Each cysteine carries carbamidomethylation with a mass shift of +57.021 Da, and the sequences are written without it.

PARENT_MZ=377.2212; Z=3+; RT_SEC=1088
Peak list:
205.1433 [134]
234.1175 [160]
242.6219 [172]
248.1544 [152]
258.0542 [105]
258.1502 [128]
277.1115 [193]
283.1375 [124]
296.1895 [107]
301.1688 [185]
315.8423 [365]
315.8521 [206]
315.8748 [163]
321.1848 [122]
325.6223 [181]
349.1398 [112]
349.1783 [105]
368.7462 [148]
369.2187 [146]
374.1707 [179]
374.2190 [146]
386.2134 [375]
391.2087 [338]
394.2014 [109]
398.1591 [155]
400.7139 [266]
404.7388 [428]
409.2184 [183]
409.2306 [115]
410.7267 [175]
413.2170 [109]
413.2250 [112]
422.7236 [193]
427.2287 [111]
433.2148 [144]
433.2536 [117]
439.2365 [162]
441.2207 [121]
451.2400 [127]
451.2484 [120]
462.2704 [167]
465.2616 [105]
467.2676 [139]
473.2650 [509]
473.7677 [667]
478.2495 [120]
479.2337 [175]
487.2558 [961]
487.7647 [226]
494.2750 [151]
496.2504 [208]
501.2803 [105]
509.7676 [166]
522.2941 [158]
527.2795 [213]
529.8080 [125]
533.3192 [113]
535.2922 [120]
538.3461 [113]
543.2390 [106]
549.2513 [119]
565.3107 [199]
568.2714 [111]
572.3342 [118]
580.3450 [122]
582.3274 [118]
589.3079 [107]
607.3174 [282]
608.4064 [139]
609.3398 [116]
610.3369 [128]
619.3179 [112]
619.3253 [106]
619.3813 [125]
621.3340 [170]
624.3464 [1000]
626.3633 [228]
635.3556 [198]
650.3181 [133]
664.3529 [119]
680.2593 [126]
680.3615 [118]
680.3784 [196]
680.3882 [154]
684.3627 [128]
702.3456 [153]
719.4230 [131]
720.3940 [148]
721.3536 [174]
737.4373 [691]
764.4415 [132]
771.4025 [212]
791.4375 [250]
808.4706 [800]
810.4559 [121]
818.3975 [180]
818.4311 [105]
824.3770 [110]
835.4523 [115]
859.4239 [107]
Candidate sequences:
1. ALHAIYRGTK, very strong
Calculated monoisotopic mass: 1128.6404 Da | Precursor error: +1.2 ppm | Explained intensity: 24% | Bonds covered: 5 of 9 | Protein: Crotonobetainyl-CoA reductase (NEF87_003131, A0ABY6HW85) | Measured neutral mass: 1128.642 Da | Order taken from the database: Y6-K10
Ion assignments:
ion	m/z
y6²⁺	369.22
y7²⁺	404.74
int IYR	433.25
y8²⁺	473.27
y9²⁺	529.81
y5-NH3	607.32
y5	624.35
y6-H2O	719.42
y6-NH3	720.39
y6	737.44
y7-NH3	791.44
y7	808.47

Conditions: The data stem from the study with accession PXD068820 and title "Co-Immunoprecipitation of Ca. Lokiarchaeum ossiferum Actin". The sample was sourced from Candidatus Lokiarchaeum ossiferum. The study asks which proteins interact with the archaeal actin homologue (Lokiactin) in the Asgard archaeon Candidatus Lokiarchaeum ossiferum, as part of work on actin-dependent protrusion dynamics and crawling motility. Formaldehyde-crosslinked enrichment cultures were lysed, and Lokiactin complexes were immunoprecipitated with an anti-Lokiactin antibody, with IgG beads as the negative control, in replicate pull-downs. Sample conditions: material: formaldehyde-crosslinked cell lysate; treatment: anti-Lokiactin antibody pull-down; extract: immunoprecipitation, on-bead digest. Digestion protease: trypsin. Instrument for these spectra: timsTOF HT.